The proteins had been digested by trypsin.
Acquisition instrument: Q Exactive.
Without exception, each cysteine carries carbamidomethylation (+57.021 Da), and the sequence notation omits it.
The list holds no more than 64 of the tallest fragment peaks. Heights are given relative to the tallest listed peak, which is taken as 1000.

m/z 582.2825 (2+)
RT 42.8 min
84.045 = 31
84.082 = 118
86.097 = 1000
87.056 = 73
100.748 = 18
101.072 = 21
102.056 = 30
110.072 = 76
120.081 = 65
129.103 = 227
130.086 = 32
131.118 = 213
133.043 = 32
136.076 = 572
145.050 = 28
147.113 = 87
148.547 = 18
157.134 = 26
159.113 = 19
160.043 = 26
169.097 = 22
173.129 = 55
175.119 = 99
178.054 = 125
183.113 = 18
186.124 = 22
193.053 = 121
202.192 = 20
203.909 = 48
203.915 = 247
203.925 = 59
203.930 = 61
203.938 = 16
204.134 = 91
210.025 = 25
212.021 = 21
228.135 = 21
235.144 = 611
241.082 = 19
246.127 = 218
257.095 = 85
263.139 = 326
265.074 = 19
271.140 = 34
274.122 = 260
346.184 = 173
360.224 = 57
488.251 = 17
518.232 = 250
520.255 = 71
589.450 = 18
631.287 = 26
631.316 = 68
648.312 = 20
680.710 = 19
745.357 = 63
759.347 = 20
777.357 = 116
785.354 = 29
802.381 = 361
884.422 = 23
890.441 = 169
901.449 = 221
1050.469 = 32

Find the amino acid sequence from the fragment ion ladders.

Precursor m/z 582.2825 at 2+ works out to 1162.550 Da neutral mass.

y ions, from the C-terminus, starting at water plus a proton (19.018):
y1 147.113: +128.095 = K
y2 204.134: +57.021 = G
y 360.224: +156.090 = a gap consistent with R, or G + V
y 520.255: +160.031 = C(+57.02)
y 648.312: +128.057 = Q
y 777.357: +129.045 = E
y 890.441: +113.084 = L/I
y 1050.469: +160.028 = C(+57.02)
Whole peptide (MH+) minus the last y ion: 113.09 = L/I

Putting the steps together: LCLEQC{156.090}GK. This is not a full sequence. L is written for L/I.

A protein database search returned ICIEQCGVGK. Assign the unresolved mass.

156.090 = GV (calculated 156.090)
Total: 1162.547 Da calculated, 1162.550 Da from the precursor.

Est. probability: 0.99
Fragment ions: 84.05 immonium E-18 | 84.08 immonium K-17 | 86.10 immonium L/I | 101.07 immonium Q | 102.06 immonium E | 129.10 y1-18 | 130.09 y1-17 | 133.04 immonium C(cam) | 147.11 y1 | 186.12 y2-18 | 204.13 y2 | 246.13 a2 | 274.12 b2 | 360.22 y4 | 520.26 y5 | 631.29 y6-17 | 648.31 y6 | 759.35 y7-18 | 777.36 y7 | 890.44 y8 | 1050.47 y9
Likely co-fragmented peptide: VYVGNLGDNGR/2 at m/z 582.29, with 175.12 y1 | 263.14 b2 | 346.18 y3 | 518.23 y5 | 631.32 y6 | 745.36 y7 | 802.38 y8 | 901.45 y9